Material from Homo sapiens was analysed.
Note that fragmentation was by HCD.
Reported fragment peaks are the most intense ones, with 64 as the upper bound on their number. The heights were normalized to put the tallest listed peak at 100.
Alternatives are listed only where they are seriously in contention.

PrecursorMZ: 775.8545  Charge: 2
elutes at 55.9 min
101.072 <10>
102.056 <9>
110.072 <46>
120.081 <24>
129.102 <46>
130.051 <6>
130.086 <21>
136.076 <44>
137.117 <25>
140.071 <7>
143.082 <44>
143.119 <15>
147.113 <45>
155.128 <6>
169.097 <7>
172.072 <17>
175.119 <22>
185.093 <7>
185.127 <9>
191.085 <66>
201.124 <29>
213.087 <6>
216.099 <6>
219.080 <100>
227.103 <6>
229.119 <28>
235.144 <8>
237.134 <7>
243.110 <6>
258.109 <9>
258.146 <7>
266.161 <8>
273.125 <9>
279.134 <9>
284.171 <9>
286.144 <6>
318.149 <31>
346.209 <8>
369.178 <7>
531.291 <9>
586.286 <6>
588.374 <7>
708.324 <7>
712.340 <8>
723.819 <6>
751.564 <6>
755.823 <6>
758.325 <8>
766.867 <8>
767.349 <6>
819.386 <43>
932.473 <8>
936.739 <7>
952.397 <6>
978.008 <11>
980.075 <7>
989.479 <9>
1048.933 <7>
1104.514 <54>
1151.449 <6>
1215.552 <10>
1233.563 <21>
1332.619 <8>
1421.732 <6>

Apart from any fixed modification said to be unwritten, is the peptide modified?
Yes. What should be reported: deamidation on N5.

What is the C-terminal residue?
It is lysine (K).

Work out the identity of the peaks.
y1 147.113
y3 346.209
y7 819.386
y8 932.473
y10 1104.514
y11 1233.563
y12 1332.619
b2 219.080
b3 318.149
y1-H2O 129.102
y1-NH3 130.086
y2-NH3 258.146
y5-NH3 586.286
y11-H2O 1215.552
y13-NH3++ 723.819
a2 191.085
p-NH3++ 767.349
internal LS 201.124
internal VE 229.119
internal EQ 258.109
immonium Q 101.072
immonium E 102.056

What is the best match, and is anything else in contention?
1. SMVEN(+0.98)GLSEQEAQK, probability 99%

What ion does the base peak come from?
Ion b2 is the peak at m/z 219.080: the first 2 residues (SM), charge 1+.

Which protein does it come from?
NAD-dependent malic enzyme, mitochondrial (ME2, P23368), residues 326 to 339.

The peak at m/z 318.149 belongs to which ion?
m/z 318.149 is labelled b3, which refers to the first 3 residues (SMV), charge 1+.